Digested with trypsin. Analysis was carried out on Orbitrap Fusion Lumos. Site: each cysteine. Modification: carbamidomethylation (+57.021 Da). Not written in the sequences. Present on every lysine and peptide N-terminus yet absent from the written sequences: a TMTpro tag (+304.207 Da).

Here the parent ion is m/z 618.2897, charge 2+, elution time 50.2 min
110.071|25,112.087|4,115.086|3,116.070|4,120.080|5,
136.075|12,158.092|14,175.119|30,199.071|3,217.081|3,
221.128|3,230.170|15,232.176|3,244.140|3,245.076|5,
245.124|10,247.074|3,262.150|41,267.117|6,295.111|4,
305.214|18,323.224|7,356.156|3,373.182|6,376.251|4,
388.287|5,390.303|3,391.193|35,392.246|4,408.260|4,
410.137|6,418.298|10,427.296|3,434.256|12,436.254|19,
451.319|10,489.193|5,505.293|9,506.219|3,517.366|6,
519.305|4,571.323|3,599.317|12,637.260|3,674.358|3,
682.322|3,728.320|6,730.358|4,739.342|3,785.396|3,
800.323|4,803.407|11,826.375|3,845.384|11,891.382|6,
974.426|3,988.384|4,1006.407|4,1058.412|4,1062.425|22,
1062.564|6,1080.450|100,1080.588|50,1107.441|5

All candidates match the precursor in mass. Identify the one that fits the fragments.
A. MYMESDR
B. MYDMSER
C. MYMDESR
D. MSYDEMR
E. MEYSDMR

(C)

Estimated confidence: 99%
Peak annotations:
112.087: imm(R-NH3)
136.075: imm(Y)
158.092: y1-NH3
175.119: y1
244.140: y2-H2O
245.124: y2-NH3
262.150: y2
305.214: cleaved tag
373.182: y3-H2O
391.193: y3
408.260: a1
410.137: internal YMD
436.254: b1
489.193: y4-NH3
506.219: y4
571.323: a2
599.317: b2
637.260: y5
730.358: b3
800.323: y6
845.384: b4
974.426: b5